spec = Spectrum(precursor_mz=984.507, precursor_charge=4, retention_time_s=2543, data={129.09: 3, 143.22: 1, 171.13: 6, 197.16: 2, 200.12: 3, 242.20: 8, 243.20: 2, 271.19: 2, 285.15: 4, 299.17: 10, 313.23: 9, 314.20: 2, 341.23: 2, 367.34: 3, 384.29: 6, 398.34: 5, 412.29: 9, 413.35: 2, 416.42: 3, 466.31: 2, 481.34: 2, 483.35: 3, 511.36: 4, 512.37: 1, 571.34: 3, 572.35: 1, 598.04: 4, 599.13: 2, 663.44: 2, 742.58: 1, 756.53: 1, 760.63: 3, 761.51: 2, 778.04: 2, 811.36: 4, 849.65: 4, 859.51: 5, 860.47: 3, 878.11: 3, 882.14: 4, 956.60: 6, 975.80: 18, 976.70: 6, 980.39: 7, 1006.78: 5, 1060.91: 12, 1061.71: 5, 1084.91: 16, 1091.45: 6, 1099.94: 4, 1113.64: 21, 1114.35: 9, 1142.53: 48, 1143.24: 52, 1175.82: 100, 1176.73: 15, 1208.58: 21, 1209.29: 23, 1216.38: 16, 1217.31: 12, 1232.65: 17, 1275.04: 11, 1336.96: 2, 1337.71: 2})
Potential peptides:
- IGAAVVSSAYSQEIKPGSFHQEELPDRHLNEEIRK 90%
Elemental formula: C172H272N50O56
Share of listed intensity explained: 35%
Stretches of unproven order: S8-A9, Y10-K15, P16-E23, L24-D26, R27-E32, I33-K35
Peaks accounted for: 416.42 -> y3, 598.04 -> y9^2, 760.63 -> y12^2, 1216.38 -> y20^2, 811.36 -> y20^3, 1060.91 -> y26^3, 1113.64 -> y28^3, 1142.53 -> y29^3, 1275.04 -> y34^3, 171.13 -> b2, 242.20 -> b3, 313.23 -> b4, 412.29 -> b5, 511.36 -> b6, 756.53 -> b9, 129.09 -> y1-H2O, 398.34 -> y3-H2O, 384.29 -> a5, 483.35 -> a6, 1208.58 -> b23^2 or y31^3, 413.35 -> b5 iso1, 512.37 -> b6 iso1

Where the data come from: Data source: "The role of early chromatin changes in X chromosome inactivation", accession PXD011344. Origin (species): Mus musculus. enzyme=trypsin. For these measurements the instrument was Orbitrap Fusion and fragmentation was done by HCD. Fragment tolerance: 0.5 m/z.